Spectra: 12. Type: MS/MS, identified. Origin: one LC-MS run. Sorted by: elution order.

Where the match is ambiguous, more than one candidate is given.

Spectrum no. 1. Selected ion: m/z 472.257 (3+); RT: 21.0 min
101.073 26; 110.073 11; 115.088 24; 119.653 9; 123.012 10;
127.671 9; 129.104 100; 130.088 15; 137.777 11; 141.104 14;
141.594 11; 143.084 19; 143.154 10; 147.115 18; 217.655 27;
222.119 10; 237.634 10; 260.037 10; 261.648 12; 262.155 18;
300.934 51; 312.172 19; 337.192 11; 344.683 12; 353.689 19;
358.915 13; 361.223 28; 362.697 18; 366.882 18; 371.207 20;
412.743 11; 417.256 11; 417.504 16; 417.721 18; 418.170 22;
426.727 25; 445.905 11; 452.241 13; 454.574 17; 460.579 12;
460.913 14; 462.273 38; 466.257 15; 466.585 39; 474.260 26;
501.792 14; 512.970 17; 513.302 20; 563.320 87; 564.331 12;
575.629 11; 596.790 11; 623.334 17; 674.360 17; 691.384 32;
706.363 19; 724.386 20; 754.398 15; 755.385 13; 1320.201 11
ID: HRVETTQTTVSR
Confidence: near certain, 99%
Mods: none; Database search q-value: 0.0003
Peak labels: 101.073 [Q immonium], 110.073 [H immonium], 261.648 [b4++], 262.155 [y2], 312.172 [b5++], 337.192 [y6-H2O++], 353.689 [b6-H2O++], 361.223 [y3], 362.697 [b6++], 417.721 [b7-H2O++], 426.727 [b7++], 462.273 [y4], 466.257 [p-H2O+++], 466.585 [p-NH3+++], 563.320 [y5], 623.334 [b5], 674.360 [y6-NH3], 691.384 [y6], 706.363 [b6-H2O], 724.386 [b6]

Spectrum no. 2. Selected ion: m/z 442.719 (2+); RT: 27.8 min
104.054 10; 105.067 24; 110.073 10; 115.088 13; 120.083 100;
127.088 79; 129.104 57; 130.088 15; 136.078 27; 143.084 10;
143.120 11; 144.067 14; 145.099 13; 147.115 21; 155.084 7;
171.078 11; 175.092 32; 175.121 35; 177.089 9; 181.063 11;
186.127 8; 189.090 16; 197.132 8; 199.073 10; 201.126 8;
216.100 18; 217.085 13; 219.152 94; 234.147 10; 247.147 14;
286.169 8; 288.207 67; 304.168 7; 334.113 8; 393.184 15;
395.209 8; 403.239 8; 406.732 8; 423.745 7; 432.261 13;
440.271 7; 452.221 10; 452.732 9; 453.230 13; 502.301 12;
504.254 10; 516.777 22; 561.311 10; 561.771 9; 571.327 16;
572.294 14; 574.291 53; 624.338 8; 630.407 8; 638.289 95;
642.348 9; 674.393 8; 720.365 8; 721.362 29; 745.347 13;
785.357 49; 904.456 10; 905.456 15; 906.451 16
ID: VFGEM(ox)ASK
Confidence: near certain, 99%
Mods: oxidation on M5; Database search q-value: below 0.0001
Peak labels: 104.054 [M immonium], 120.083 [F immonium], 129.104 [y1-H2O], 130.088 [y1-NH3], 147.115 [y1], 219.152 [a2], 234.147 [y2], 247.147 [b2], 304.168 [b3], 334.113 [GEM(ox) internal], 393.184 [y7++], 452.221 [y4], 574.291 [y6-CH4SO], 638.289 [y6], 721.362 [y7-CH4SO], 785.357 [y7]

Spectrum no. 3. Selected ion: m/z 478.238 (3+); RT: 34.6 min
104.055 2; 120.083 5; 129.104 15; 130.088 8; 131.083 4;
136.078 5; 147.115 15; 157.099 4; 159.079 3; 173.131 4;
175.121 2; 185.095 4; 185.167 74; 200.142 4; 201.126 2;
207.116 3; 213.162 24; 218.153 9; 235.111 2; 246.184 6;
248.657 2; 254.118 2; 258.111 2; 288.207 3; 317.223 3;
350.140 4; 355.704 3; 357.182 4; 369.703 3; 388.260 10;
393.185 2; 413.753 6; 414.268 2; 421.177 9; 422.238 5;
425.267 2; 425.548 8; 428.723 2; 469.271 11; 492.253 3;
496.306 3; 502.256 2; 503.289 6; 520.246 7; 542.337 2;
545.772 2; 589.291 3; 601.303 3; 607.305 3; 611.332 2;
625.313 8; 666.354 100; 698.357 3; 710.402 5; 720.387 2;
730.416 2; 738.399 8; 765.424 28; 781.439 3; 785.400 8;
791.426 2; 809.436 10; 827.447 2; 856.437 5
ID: ASPSSFASSDAHLR
Confidence: very likely, 90%
Mods: none; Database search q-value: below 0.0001
Peak labels: 120.083 [F immonium], 131.083 [a2], 159.079 [b2], 175.121 [y1], 248.657 [y4++], 288.207 [y2], 425.267 [y3], 425.548 [y12+++], 428.723 [y8++], 496.306 [y4], 502.256 [y9++], 545.772 [y10++], 589.291 [y11++], 611.332 [y5], 785.400 [y7], 856.437 [y8]

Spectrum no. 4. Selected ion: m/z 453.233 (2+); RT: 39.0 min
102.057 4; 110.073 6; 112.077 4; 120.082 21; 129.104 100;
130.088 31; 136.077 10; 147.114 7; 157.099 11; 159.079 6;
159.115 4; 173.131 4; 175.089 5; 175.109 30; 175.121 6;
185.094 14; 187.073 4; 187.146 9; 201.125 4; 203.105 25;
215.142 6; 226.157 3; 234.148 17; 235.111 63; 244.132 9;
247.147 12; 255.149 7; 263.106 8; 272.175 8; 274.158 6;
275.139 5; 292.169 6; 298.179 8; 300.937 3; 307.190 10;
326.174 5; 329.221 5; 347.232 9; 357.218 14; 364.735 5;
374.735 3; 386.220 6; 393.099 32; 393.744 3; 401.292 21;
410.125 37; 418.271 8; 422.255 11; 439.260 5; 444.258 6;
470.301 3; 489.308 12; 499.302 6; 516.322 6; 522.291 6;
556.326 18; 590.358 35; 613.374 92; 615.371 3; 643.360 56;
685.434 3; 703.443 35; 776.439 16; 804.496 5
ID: DFSGLNPR
Confidence: near certain, 99%
Mods: none; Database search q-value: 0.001
Peak labels: 120.082 [F immonium], 175.121 [y1], 235.111 [a2], 255.149 [y2-NH3], 263.106 [b2], 272.175 [y2], 386.220 [y3], 499.302 [y4], 556.326 [y5], 643.360 [y6]
Likely also present: TTLTAAISK [z=2] - 147.114 [y1], 203.105 [b2], 234.148 [y2], 347.232 [y3], 418.271 [y4], 489.308 [y5], 590.358 [y6], 703.443 [y7], 804.496 [y8]

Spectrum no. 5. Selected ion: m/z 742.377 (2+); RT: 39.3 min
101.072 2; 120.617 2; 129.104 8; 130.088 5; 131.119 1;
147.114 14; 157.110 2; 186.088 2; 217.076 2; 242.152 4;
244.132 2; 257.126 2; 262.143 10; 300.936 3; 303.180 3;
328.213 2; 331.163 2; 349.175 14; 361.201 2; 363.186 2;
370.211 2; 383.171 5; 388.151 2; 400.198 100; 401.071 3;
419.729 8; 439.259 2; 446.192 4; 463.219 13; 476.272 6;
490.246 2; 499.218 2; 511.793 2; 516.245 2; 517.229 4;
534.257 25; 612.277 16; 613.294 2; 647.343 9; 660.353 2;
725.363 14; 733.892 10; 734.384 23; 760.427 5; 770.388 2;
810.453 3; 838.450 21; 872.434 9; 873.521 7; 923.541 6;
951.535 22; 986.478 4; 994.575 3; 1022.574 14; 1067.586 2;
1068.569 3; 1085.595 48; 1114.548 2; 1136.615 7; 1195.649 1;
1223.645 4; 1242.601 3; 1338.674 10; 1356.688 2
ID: LQQQNPDAVEWR
Confidence: very likely, 90%
Mods: none; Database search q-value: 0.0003
Peak labels: 101.072 [Q immonium], 157.110 [y1-H2O], 242.152 [b2], 361.201 [y2], 370.211 [b3], 490.246 [y3], 613.294 [y10-NH3++], 660.353 [y5], 872.434 [y7], 986.478 [y8], 1114.548 [y9], 1242.601 [y10]

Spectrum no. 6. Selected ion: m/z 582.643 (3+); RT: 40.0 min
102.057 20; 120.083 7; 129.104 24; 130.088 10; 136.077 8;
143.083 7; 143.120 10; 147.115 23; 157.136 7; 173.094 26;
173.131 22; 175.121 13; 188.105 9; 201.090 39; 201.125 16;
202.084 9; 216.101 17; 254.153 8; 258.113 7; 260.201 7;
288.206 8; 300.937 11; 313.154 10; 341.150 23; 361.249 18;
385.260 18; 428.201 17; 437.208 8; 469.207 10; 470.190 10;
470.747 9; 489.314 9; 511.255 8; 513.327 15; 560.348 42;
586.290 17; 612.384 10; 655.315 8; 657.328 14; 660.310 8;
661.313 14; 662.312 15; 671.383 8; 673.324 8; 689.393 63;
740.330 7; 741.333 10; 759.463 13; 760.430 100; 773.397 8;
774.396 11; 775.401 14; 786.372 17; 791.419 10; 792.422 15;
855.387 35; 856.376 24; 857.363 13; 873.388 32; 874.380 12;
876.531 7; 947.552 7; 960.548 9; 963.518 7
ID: AEDKAAAESLAEAQTLK
Confidence: near certain, 99%
Mods: none; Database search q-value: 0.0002
Peak labels: 102.057 [E immonium], 129.104 [y1-H2O], 130.088 [y1-NH3], 143.083 [AA internal], 147.115 [y1], 173.094 [a2], 173.131 [SL-CO internal], 201.090 [b2], 201.125 [SL internal], 260.201 [y2], 361.249 [y3], 428.201 [b9-H2O++], 437.208 [b9++], 489.314 [y4], 560.348 [y5], 586.290 [b6], 657.328 [b7], 671.383 [y6-H2O], 689.393 [y6], 760.430 [y7], 786.372 [b8], 856.376 [b9-NH3], 960.548 [y9]

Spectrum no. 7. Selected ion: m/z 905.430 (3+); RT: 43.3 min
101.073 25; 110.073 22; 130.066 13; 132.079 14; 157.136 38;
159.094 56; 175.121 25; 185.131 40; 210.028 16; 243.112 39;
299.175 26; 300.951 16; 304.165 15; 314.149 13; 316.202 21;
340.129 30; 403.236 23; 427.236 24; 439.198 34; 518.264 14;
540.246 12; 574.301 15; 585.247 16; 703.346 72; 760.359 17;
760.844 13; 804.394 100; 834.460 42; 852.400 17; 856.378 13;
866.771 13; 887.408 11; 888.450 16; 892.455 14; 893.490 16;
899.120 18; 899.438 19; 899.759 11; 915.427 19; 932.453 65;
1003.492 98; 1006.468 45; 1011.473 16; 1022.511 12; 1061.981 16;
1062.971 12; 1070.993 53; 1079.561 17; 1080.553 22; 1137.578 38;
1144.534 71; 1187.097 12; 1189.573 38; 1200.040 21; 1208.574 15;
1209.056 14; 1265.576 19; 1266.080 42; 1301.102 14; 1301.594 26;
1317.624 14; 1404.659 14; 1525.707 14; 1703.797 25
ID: IANQFEGGGHPMASGAWAQTGQDVER
Confidence: near certain, 99%
Mods: none; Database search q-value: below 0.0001
Peak labels: 101.073 [Q immonium], 110.073 [H immonium], 157.136 [a2], 159.094 [W immonium], 175.121 [y1], 185.131 [b2], 243.112 [NQ internal], 299.175 [b3], 304.165 [y2], 314.149 [ANQ internal], 403.236 [y3], 427.236 [b4], 518.264 [y4], 574.301 [b5], 703.346 [b6], 760.359 [b7], 804.394 [y7], 852.400 [y16++], 899.438 [p-H2O+++], 899.759 [p-NH3+++], 915.427 [y8-NH3], 932.453 [y8], 1003.492 [y9], 1006.468 [b20++], 1011.473 [b10], 1061.981 [y21-H2O++], 1070.993 [y21++], 1144.534 [y22++], 1189.573 [y10], 1200.040 [y23-NH3++], 1265.576 [y24++], 1266.080 [y24++ isotope], 1301.102 [y25++], 1301.594 [y25++ isotope], 1317.624 [y12], 1404.659 [y13], 1525.707 [b16], 1703.797 [y16]

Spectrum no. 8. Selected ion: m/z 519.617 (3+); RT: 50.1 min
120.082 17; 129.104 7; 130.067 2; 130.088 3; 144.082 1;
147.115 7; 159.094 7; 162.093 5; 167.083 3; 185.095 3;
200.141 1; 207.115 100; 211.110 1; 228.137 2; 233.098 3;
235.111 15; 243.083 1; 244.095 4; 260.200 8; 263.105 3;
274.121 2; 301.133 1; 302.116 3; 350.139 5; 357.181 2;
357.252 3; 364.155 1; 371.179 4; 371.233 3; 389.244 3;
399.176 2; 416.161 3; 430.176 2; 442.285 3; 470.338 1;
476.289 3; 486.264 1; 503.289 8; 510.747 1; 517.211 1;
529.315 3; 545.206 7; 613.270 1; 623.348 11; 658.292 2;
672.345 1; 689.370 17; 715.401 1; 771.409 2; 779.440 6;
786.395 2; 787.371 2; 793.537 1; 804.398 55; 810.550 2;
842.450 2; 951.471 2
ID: DRGIVTEAWSPLGR
Confidence: very likely, 90%
Mods: none; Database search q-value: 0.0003
Peak labels: 159.094 [W immonium], 442.285 [y4], 529.315 [y5], 715.401 [y6], 771.409 [b7], 842.450 [b8]
Likely also present: SFDWNELK [z=2] - 147.115 [y1], 235.111 [b2], 260.200 [y2], 350.139 [b3], 389.244 [y3], 503.289 [y4], 689.370 [y5], 804.398 [y6], 951.471 [y7]

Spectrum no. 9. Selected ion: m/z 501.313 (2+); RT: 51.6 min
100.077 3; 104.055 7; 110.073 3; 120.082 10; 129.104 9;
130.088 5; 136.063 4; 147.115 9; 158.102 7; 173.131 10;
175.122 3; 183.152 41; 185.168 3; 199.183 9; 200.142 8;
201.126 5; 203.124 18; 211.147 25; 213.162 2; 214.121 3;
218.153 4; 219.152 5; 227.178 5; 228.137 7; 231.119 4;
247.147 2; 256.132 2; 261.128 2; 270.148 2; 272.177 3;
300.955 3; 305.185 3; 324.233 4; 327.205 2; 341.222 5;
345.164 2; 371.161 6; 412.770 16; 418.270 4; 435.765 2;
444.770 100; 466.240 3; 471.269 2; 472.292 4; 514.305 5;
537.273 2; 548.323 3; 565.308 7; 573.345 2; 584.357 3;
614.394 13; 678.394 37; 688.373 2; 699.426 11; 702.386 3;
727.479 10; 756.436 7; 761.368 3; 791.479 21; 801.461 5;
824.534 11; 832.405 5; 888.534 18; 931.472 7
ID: IPILM(ox)LSAK
Confidence: near certain, 99%
Mods: oxidation on M5; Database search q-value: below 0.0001
Peak labels: 104.055 [M immonium], 129.104 [y1-H2O], 130.088 [y1-NH3], 147.115 [y1], 183.152 [a2], 199.183 [IL-CO internal], 200.142 [y2-H2O], 201.126 [y2-NH3], 211.147 [b2], 218.153 [y2], 227.178 [IL internal], 261.128 [LM(ox) internal], 305.185 [y3], 324.233 [b3], 412.770 [y8-CH4SO++], 418.270 [y4], 435.765 [y8-H2O++], 444.770 [y8++], 471.269 [PILM(ox) internal], 565.308 [y5], 584.357 [b5], 614.394 [y6-CH4SO], 678.394 [y6], 727.479 [y7-CH4SO], 791.479 [y7], 824.534 [y8-CH4SO], 888.534 [y8]

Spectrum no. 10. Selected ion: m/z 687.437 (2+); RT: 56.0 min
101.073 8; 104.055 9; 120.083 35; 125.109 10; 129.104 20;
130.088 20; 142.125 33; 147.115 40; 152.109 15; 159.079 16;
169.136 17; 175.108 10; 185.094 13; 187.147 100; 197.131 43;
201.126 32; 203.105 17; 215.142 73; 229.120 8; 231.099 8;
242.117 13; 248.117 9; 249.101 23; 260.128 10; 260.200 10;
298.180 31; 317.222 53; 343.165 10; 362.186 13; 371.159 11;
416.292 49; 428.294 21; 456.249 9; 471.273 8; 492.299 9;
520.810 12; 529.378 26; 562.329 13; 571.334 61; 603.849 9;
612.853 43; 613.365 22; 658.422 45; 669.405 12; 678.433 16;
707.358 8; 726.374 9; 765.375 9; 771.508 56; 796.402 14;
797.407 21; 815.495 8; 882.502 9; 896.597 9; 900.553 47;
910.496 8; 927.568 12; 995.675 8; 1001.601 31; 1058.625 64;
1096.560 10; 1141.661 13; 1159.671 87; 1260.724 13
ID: QHLVEIILPALK
Confidence: very likely, 90%
Mods: none; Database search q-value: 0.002
Peak labels: 101.073 [a1], 130.088 [y1-NH3], 147.115 [y1], 248.117 [b2-H2O], 249.101 [b2-NH3], 260.200 [y2], 362.186 [b3-NH3], 428.294 [y4], 678.433 [p-H2O++], 896.597 [y8]

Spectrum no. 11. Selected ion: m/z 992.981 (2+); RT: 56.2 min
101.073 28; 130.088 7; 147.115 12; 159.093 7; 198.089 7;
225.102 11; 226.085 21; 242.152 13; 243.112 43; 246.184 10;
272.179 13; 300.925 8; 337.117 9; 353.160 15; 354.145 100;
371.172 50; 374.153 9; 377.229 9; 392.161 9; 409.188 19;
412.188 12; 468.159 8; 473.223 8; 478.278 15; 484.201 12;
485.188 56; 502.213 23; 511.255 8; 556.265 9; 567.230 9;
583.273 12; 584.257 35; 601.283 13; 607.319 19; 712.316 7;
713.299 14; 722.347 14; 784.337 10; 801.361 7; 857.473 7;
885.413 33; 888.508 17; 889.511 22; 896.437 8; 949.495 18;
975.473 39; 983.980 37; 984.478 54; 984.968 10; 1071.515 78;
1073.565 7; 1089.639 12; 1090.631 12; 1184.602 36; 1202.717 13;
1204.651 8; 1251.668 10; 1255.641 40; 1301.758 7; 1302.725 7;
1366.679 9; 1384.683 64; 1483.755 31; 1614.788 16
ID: QNQMVEAISVYDETMVK
Confidence: near certain, 99%
Mods: none; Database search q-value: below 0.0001
Peak labels: 101.073 [a1], 130.088 [y1-NH3], 147.115 [y1], 225.102 [b2-H2O], 226.085 [b2-NH3], 243.112 [b2], 246.184 [y2], 353.160 [b3-H2O], 354.145 [b3-NH3], 371.172 [b3], 374.153 [NQM internal], 377.229 [y3], 473.223 [NQMV internal], 478.278 [y4], 484.201 [b4-H2O], 485.188 [b4-NH3], 502.213 [b4], 583.273 [b5-H2O], 584.257 [b5-NH3], 601.283 [b5], 607.319 [y5], 712.316 [b6-H2O], 713.299 [b6-NH3], 722.347 [y6], 784.337 [b7-NH3], 801.361 [b7], 885.413 [y7], 896.437 [b8-H2O], 983.980 [p-H2O++], 984.478 [y8], 1071.515 [y9], 1184.602 [y10], 1255.641 [y11], 1366.679 [y12-H2O], 1384.683 [y12], 1483.755 [y13], 1614.788 [y14]

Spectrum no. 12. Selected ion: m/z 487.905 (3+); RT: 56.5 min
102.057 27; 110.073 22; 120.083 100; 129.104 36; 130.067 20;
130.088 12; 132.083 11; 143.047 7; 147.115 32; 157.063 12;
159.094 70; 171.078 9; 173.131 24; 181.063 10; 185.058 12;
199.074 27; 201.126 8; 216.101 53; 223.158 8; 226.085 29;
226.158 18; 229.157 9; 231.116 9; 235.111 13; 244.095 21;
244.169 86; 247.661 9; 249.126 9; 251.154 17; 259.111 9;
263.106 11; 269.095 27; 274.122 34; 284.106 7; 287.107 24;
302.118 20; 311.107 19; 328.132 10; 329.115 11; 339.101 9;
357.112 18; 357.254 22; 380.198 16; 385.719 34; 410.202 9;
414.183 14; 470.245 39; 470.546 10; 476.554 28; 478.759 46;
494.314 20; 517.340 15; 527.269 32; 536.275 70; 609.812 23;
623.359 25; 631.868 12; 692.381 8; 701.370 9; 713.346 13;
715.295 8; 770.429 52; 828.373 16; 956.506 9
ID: NEFDWFEHLPK
Confidence: near certain, 99%
Mods: none; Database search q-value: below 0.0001
Peak labels: 102.057 [E immonium], 110.073 [H immonium], 120.083 [F immonium], 129.104 [y1-H2O], 130.088 [y1-NH3], 147.115 [y1], 159.094 [W immonium], 216.101 [a2], 223.158 [HL-CO internal], 226.085 [b2-H2O], 226.158 [y2-H2O], 235.111 [FD-CO internal], 244.095 [b2], 244.169 [y2], 247.661 [y4++], 251.154 [HL internal], 263.106 [FD internal], 274.122 [DW-CO internal], 302.118 [DW internal], 357.254 [y3], 380.198 [EHL internal], 385.719 [y6++], 414.183 [FEH internal], 470.245 [y7-NH3++], 478.759 [y7++], 494.314 [y4], 527.269 [y8-H2O++], 536.275 [y8++], 609.812 [y9++], 623.359 [y5], 770.429 [y6], 956.506 [y7]

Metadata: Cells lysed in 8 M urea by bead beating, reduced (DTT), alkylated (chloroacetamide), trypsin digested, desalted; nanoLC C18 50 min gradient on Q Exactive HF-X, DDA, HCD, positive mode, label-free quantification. Sample details: material: bacterial cells; medium: meat simulation medium; time: exponential growth phase. Protease used: trypsin. Instrument: Q Exactive HF-X; fragmentation: HCD.